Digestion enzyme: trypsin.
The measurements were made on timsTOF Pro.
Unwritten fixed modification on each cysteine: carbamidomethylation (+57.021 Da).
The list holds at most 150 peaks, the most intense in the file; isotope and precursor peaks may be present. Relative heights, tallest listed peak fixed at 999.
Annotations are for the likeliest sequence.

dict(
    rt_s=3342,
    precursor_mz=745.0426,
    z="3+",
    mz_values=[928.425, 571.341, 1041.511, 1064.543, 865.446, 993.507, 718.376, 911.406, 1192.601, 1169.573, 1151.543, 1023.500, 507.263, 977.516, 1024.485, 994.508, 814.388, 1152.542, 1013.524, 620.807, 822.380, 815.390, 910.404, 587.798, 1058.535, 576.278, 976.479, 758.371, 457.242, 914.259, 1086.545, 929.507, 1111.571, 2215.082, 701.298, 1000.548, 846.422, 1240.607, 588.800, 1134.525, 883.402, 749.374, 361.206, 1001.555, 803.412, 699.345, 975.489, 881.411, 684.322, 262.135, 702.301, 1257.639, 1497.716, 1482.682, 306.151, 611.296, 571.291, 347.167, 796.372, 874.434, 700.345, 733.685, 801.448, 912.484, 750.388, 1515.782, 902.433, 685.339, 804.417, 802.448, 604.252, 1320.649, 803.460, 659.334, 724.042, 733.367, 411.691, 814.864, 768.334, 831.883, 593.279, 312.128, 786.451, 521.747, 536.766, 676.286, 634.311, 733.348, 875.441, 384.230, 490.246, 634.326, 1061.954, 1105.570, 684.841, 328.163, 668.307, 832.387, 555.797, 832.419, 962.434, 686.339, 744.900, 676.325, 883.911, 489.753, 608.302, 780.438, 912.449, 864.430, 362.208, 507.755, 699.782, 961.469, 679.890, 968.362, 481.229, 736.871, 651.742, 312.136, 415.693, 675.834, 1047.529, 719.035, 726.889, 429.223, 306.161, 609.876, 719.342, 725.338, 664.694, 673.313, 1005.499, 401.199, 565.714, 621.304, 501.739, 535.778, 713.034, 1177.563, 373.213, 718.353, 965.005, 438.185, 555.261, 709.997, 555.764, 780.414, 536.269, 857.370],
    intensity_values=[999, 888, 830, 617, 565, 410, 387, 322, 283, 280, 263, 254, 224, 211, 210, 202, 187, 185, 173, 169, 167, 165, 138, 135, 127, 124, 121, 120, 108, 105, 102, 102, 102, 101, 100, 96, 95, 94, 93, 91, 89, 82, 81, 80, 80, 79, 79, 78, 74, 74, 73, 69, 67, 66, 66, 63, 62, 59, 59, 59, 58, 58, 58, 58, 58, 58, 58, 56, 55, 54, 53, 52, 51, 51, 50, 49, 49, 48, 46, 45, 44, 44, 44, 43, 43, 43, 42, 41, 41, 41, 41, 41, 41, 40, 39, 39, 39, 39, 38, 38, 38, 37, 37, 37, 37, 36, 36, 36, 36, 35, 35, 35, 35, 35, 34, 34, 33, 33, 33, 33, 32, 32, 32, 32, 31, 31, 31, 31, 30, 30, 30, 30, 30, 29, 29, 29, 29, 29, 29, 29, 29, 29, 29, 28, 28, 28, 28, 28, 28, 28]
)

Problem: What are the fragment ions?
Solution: 262.135 y2, 306.151 b5-NH3++, 328.163 int(QAQ), 361.206 y3, 362.208 y3 iso1, 384.230 b3, 571.341 y5, 576.278 b10-H2O++, 587.798 y10-H2O++, 611.296 b5-NH3, 620.807 b11++, 621.304 b11++ iso1, 675.834 b12-H2O++, 676.325 b12-NH3++, 684.841 b12++, 685.339 b12++ iso1, 718.376 y6, 749.374 b13-H2O++, 750.388 b7-CH4SO, 758.371 b13++, 796.372 b7-H2O, 801.448 y7-CH4SO, 802.448 y7-CH4SO iso1, 803.412 y14++, 814.388 b7, 815.390 b7 iso1, 831.883 b14++, 832.387 b14++ iso1, 864.430 b8-CH4SO, 865.446 y7, 910.404 b8-H2O, 911.406 b8-NH3, 928.425 b8, 929.507 y8-CH4SO, 975.489 y8-H2O, 976.479 y8-NH3, 977.516 b9-CH4SO, 993.507 y8, 994.508 y8 iso1, 1000.548 y9-CH4SO, 1001.555 y9-CH4SO iso1, 1013.524 a9, 1023.500 b9-H2O, 1024.485 b9-NH3, 1041.511 b9, 1047.529 y9-NH3, 1064.543 y9, 1105.570 b10-CH4SO, 1151.543 b10-H2O, 1152.542 b10-H2O iso1, 1169.573 b10, 1192.601 y10, 1240.607 b11, 1497.716 b13-H2O

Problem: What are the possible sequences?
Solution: QVRPM[+15.9949]ADNLQAQFM[+15.9949]PLVDK
Confidence: 0.99

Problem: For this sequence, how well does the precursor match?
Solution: Theoretical m/z 745.0416; mass error +1.3 ppm.